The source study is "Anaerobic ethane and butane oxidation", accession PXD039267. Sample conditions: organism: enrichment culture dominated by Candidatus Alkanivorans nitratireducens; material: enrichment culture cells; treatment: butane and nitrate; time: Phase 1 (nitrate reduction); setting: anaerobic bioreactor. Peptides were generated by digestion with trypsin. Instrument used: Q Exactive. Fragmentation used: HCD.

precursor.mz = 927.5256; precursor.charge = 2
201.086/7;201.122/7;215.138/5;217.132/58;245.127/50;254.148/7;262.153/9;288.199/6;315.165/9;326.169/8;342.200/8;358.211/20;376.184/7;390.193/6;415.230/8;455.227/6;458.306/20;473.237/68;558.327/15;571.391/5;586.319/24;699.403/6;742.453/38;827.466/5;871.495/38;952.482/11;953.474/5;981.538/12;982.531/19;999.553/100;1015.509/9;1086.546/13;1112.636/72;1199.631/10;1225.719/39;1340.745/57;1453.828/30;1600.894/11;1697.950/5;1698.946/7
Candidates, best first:
  GVPFLDLIQEGNIGLIR, 99%
Modifications: none | Molecular formula: C85H140N22O24 | Monoisotopic mass: 1853.0411 Da | Residues the ladder does not order: G1-V2, G11-N12, G14-L15, I16-R17
Peak labels:
- 217.132: PF-CO internal
- 245.127: PF internal
- 254.148: b3
- 288.199: y2
- 342.200: LDL internal
- 358.211: PFL internal
- 376.184: FLD internal
- 458.306: y4
- 473.237: PFLD internal
- 571.391: y5
- 586.319: PFLDL internal
- 699.403: PFLDLI internal
- 742.453: y7
- 871.495: y8
- 981.538: y9-H2O
- 982.531: y9-NH3
- 999.553: y9
- 1112.636: y10
- 1225.719: y11
- 1340.745: y12
- 1453.828: y13
- 1600.894: y14
- 1697.950: y15
- 1698.946: y15 isotope